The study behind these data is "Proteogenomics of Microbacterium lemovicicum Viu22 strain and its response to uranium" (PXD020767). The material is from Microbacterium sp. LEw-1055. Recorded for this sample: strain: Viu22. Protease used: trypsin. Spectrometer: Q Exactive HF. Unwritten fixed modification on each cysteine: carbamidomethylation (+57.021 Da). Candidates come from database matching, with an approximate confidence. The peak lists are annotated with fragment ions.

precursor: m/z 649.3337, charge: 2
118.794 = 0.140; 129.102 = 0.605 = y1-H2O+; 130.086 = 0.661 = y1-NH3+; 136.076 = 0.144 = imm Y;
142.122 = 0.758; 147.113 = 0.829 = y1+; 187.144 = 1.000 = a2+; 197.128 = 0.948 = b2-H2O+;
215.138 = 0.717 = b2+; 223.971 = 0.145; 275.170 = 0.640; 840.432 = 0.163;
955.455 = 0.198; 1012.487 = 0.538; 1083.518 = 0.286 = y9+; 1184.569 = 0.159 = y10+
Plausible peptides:
1. LTVFFADHGYK [0.90]
Modifications: none | Calculated monoisotopic mass: 1296.6503 Da | Mass error: +2.0 ppm | Explained intensity: 67% | Bond coverage: 3 of 10 | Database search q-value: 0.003 | Neutral mass: 1296.653 Da | Order not shown by the fragments: V3-Y10